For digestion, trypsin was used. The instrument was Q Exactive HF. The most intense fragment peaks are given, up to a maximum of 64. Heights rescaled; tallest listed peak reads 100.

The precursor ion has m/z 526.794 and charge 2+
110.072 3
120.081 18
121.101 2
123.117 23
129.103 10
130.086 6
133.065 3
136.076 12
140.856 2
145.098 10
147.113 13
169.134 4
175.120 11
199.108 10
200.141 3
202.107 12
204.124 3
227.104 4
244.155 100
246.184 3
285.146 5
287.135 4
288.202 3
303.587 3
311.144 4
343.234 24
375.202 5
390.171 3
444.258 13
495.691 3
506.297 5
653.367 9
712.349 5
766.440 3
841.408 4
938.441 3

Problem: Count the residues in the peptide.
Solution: It contains 9 residues.

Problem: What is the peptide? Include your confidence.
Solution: ATNLFYPVK
Match probability: 99%

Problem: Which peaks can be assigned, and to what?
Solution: 343.234 (y3); 120.081 (Imm-F); 147.113 (y1); 136.076 (Imm-Y); 145.098 (a2); 129.103 (y1-H2O); 653.367 (y5); 130.086 (y1-NH3); 375.202 (int(NLF)); 506.297 (y4); 287.135 (b3); 246.184 (y2); 766.440 (y6)